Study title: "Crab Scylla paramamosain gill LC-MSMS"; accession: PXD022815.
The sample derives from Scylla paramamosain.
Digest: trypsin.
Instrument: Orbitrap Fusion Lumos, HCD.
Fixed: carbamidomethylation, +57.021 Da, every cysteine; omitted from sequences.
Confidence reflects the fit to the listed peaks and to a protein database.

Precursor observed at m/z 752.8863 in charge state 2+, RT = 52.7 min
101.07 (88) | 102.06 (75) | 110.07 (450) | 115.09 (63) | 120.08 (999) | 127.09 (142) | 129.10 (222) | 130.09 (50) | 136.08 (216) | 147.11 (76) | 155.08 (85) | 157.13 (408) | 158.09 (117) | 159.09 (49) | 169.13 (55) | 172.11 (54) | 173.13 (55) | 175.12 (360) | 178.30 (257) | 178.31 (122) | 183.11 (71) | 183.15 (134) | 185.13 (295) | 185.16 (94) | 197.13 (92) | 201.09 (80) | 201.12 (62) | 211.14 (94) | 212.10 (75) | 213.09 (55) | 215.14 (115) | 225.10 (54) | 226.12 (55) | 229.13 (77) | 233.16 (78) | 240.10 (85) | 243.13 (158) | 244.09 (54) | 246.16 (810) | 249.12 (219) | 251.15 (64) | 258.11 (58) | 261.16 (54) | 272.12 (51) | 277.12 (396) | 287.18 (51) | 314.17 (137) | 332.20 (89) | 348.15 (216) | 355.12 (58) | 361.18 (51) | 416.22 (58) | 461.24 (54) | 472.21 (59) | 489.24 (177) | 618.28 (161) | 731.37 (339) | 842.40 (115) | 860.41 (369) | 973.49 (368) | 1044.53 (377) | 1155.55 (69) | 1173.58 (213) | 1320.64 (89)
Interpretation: ALFEAIELEQDAR
Confidence: very strong, 99%
Alternatives: nothing close
Mods: none | Calculated mass: 1503.7569 Da | Protein: 4-hydroxyphenylpyruvate dioxygenase (O3P69_012295, A0AAW0TD98) | Residues: 367-379 | Taxon: Scylla paramamosain | Residues whose order the peaks leave open: A1-L2
Peak assignments:
101.07 (88) imm. Q | 102.06 (75) imm. E | 110.07 (450) n/a | 115.09 (63) n/a | 120.08 (999) imm. F | 127.09 (142) n/a | 129.10 (222) n/a | 130.09 (50) n/a | 136.08 (216) n/a | 147.11 (76) n/a | 155.08 (85) n/a | 157.13 (408) a2 | 158.09 (117) y1-NH3 | 159.09 (49) n/a | 169.13 (55) n/a | 172.11 (54) n/a | 173.13 (55) n/a | 175.12 (360) y1 | 178.30 (257) n/a | 178.31 (122) n/a | 183.11 (71) n/a | 183.15 (134) n/a | 185.13 (295) b2 | 185.16 (94) n/a | 197.13 (92) n/a | 201.09 (80) int(EA) | 201.12 (62) n/a | 211.14 (94) n/a | 212.10 (75) n/a | 213.09 (55) n/a | 215.14 (115) int(IE-CO) | 225.10 (54) n/a | 226.12 (55) n/a | 229.13 (77) y2-NH3 | 233.16 (78) int(LF-CO) | 240.10 (85) int(EQ-H2O) | 243.13 (158) int(IE) | 244.09 (54) int(QD) | 246.16 (810) y2 | 249.12 (219) int(FE-CO) | 251.15 (64) n/a | 258.11 (58) int(EQ) | 261.16 (54) int(LF) | 272.12 (51) n/a | 277.12 (396) int(FE) | 287.18 (51) n/a | 314.17 (137) int(EAI) | 332.20 (89) b3 | 348.15 (216) int(FEA) | 355.12 (58) n/a | 361.18 (51) y3 | 416.22 (58) n/a | 461.24 (54) b4 | 472.21 (59) y4-NH3 | 489.24 (177) y4 | 618.28 (161) y5 | 731.37 (339) y6 | 842.40 (115) y7-H2O | 860.41 (369) y7 | 973.49 (368) y8 | 1044.53 (377) y9 | 1155.55 (69) y10-H2O | 1173.58 (213) y10 | 1320.64 (89) y11